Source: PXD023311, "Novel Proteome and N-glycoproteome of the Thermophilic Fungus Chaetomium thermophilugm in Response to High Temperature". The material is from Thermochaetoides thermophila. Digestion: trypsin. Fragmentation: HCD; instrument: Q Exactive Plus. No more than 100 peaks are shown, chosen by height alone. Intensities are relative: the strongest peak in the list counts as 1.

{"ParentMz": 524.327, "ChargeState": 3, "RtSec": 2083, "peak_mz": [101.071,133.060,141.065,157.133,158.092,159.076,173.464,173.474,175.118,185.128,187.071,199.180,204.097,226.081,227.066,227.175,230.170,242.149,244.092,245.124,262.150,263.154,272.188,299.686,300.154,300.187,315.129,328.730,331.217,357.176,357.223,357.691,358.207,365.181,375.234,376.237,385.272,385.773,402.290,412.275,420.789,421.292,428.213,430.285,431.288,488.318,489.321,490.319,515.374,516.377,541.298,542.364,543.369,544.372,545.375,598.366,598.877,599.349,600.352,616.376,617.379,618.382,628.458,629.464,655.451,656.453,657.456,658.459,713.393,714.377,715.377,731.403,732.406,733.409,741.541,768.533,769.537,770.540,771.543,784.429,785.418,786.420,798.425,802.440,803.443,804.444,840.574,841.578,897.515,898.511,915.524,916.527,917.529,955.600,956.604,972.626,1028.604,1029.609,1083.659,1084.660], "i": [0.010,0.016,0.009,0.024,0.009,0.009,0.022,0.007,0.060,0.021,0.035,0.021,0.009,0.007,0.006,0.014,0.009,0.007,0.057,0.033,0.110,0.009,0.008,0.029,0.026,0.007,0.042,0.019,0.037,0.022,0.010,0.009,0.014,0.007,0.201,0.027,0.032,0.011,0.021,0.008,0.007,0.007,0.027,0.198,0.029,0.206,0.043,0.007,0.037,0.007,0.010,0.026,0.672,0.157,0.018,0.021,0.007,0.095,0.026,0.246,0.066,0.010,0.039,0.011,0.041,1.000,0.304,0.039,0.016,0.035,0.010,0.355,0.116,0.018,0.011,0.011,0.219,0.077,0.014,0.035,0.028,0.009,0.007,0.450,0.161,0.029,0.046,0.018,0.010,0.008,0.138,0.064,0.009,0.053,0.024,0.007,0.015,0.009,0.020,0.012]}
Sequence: [TMT6plex]-TVLLLADQLISR, probability 99%
Modified residues: a TMT 6/10/11-plex tag on the N-terminus; Molecular formula: C68[13C]4H128N17[15N]O20; Calculated monoisotopic mass: 1569.9657 Da; Bond coverage: 11 of 11; Protein's organism: Chaetomium thermophilum
Matched peaks: 101.071 imm. Q, 157.133 internal-LA-CO, 158.092 y1-NH3, 159.076 internal-AD-CO, 175.118 y1, 185.128 internal-LA, 187.071 internal-AD, 199.180 internal-LL-CO, 227.175 internal-LL, 230.170 tag ion, 242.149 internal-QL, 244.092 internal-DQ, 245.124 y2-NH3, 262.150 y2, 263.154 y2 M+1, 299.686 y5-H2O^2, 300.154 internal-LAD, 300.187 y5-H2O^2 M+1, 315.129 internal-ADQ, 331.217 b1, 357.176 internal-DQL, 357.223 y3-H2O, 357.691 y6-NH3^2, 358.207 y3-NH3, 375.234 y3, 376.237 y3 M+1, 402.290 a2, 412.275 b2-H2O, 428.213 internal-LADQ, 430.285 b2, 431.288 b2 M+1, 488.318 y4, 489.321 y4 M+1, 515.374 a3, 516.377 a3 M+1, 543.369 b3, 544.372 b3 M+1, 545.375 b3 M+2, 598.366 y5-H2O, 599.349 y5-NH3, 600.352 y5-NH3 M+1, 616.376 y5, 617.379 y5 M+1, 618.382 y5 M+2, 628.458 a4, 629.464 a4 M+1, 656.453 b4, 657.456 b4 M+1, 658.459 b4 M+2, 713.393 y6-H2O, 714.377 y6-NH3, 715.377 y6-NH3 M+1, 731.403 y6, 732.406 y6 M+1, 733.409 y6 M+2, 741.541 a5, 769.537 b5, 770.540 b5 M+1, 771.543 b5 M+2, 784.429 y7-H2O, 785.418 y7-NH3, 786.420 y7-NH3 M+1, 802.440 y7, 803.443 y7 M+1, 804.444 y7 M+2, 840.574 b6, 841.578 b6 M+1, 897.515 y8-H2O, 898.511 y8-H2O M+1, 915.524 y8, 916.527 y8 M+1, 917.529 y8 M+2, 955.600 b7, 956.604 b7 M+1, 1028.604 y9, 1029.609 y9 M+1, 1083.659 b8, 1084.660 b8 M+1